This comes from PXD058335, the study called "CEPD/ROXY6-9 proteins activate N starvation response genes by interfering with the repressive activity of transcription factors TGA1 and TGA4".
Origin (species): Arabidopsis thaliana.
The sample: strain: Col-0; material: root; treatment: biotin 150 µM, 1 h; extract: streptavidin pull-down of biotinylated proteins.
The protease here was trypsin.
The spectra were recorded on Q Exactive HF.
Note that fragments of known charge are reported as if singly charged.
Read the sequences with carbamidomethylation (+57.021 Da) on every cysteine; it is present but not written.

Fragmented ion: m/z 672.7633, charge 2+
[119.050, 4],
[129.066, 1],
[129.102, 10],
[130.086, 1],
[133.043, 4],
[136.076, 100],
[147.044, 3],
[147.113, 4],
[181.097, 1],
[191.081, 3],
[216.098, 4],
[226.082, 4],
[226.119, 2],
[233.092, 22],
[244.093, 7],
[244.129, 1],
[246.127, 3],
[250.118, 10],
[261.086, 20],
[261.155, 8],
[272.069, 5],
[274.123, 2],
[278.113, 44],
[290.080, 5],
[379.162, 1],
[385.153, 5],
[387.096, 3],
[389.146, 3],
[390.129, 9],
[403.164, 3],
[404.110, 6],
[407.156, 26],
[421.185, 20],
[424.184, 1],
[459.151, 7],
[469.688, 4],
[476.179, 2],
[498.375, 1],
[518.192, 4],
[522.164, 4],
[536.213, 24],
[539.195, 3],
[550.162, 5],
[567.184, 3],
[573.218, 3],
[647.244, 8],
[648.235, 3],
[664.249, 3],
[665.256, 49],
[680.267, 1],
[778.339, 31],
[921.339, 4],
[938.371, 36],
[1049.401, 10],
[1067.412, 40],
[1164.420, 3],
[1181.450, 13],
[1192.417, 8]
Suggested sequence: YNECIEDCNK 99%
Chemical formula: C53H81N15O22S2; Precursor mass error: -0.1 ppm; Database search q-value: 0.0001; Neutral mass: 1343.512 Da; Stretches of unproven order: none
Marked peaks:
- 129.102: y1-H2O
- 130.086: y1-NH3
- 133.043: C(cam) immonium
- 136.076: Y immonium
- 147.113: y1
- 216.098: int(NE-CO)
- 226.082: int(NE-H2O)
- 244.093: int(NE)
- 244.129: y2-NH3
- 246.127: int(CI-CO)
- 250.118: a2
- 261.086: b2-NH3
- 261.155: y2
- 272.069: int(EC-H2O)
- 274.123: int(CI)
- 278.113: b2
- 290.080: int(EC)
- 379.162: a3
- 385.153: int(ECI-H2O)
- 389.146: b3-H2O
- 390.129: b3-NH3
- 403.164: int(ECI)
- 407.156: b3
- 421.185: y3
- 469.688: y7²⁺
- 518.192: int(CIED)
- 536.213: y4
- 539.195: a4
- 550.162: b4-NH3
- 567.184: b4
- 647.244: y5-H2O
- 664.249: p-NH3²⁺
- 665.256: y5
- 680.267: b5
- 778.339: y6
- 921.339: y7-NH3
- 938.371: y7
- 1049.401: y8-H2O
- 1067.412: y8
- 1164.420: y9-NH3
- 1181.450: y9